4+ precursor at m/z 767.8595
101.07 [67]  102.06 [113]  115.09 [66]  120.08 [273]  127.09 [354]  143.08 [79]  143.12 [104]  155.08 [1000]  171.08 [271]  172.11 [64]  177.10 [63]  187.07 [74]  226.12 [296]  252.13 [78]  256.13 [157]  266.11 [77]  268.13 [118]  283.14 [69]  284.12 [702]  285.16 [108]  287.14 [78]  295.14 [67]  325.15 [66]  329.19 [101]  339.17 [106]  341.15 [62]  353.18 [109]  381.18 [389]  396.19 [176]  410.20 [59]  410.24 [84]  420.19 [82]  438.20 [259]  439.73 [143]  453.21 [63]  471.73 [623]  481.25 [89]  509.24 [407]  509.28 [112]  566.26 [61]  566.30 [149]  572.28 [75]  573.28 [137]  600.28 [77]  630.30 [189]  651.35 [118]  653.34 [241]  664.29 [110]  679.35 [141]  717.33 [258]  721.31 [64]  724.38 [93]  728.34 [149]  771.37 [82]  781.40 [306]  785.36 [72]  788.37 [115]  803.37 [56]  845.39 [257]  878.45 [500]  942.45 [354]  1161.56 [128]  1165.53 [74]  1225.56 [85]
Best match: GLP[+15.9949]GPP[+15.9949]GAP[+15.9949]GPQGFQGPPGEPGEPGASGPM[+15.9949]GPR (0.20); else GLP[+15.9949]GPP[+15.9949]GAP[+15.9949]GPQGFQGPPGEPGEPGASGP[+15.9949]MGPR (0.10)
Matched peaks, taking the likeliest candidate: 101.07 (imm(Q)), 102.06 (imm(E)), 120.08 (imm(F)), 143.12 (a2), 226.12 (internal PGA), 252.13 (internal GPP), 266.11 (internal PGE-H2O), 268.13 (internal P[+15.9949]GP), 283.14 (internal GPQ), 284.12 (internal PGE), 287.14 (y5^2+), 325.15 (internal GPP[+15.9949]G), 329.19 (y3), 339.17 (internal PP[+15.9949]GA), 341.15 (internal GEPG), 381.18 (internal P[+15.9949]GPP[+15.9949]), 396.19 (internal P[+15.9949]GPQ), 438.20 (internal P[+15.9949]GPP[+15.9949]G), 439.73 (y10-CH4SO^2+), 453.21 (internal P[+15.9949]GPQG), 471.73 (y10^2+), 509.24 (internal P[+15.9949]GPP[+15.9949]GA), 509.28 (y5-CH4SO), 566.30 (y6-CH4SO), 573.28 (y5), 600.28 (internal P[+15.9949]GPQGF), 630.30 (y6), 653.34 (y7-CH4SO), 717.33 (y7), 724.38 (y8-CH4SO), 771.37 (y17-CH4SO^2+), 781.40 (y9-CH4SO), 788.37 (y8), 803.37 (y17^2+), 845.39 (y9), 878.45 (y10-CH4SO), 942.45 (y10), 1161.56 (y13-CH4SO), 1225.56 (y13)

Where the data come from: Source species: Homo sapiens. Sample details: material: anterior tibialis tendon; extract: fascicle (laser capture). The digesting enzyme was trypsin. The peptides were measured on Q Exactive.